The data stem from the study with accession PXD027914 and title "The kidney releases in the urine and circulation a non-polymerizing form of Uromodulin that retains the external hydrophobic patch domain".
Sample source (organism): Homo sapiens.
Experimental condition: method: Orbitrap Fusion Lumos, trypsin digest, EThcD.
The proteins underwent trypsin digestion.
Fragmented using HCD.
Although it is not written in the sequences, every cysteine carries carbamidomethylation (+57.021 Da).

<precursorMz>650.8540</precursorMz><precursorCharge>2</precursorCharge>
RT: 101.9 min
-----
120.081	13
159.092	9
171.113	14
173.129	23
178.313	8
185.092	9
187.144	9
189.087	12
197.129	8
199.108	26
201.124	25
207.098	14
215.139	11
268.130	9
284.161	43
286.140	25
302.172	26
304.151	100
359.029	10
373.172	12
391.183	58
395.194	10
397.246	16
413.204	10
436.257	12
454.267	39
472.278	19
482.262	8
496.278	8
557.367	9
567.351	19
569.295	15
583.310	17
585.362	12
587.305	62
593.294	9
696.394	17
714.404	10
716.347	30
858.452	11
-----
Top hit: SLTLGIEPVSPTS, very strong
Modifications: none; Formula: C57H97N13O21; Calculated mass: 1299.6922 Da; Mass error: +1.0 ppm; Explained intensity: 85%; From protein: Vasorin (VASN, Q6EMK4); Species: Homo sapiens; Cleavage: one end was not made by the enzyme
Identified fragments:
171.113 internal-LG
173.129 a(2)+
185.092 internal-SP
187.144 internal-LT-CO
189.087 y(2)-H2O+
197.129 internal-PV
199.108 internal-PT
201.124 b(2)+
207.098 y(2)+
215.139 internal-LT
284.161 b(3)-H2O+
286.140 y(3)-H2O+
302.172 b(3)+
304.151 y(3)+
373.172 y(4)-H2O+
391.183 y(4)+
397.246 b(4)-H2O+
413.204 internal-EPVS
454.267 b(5)-H2O+
472.278 b(5)+
482.262 internal-PVSPT
557.367 a(6)+
567.351 b(6)-H2O+
569.295 y(6)-H2O+
585.362 b(6)+
587.305 y(6)+
696.394 b(7)-H2O+
714.404 b(7)+
716.347 y(7)+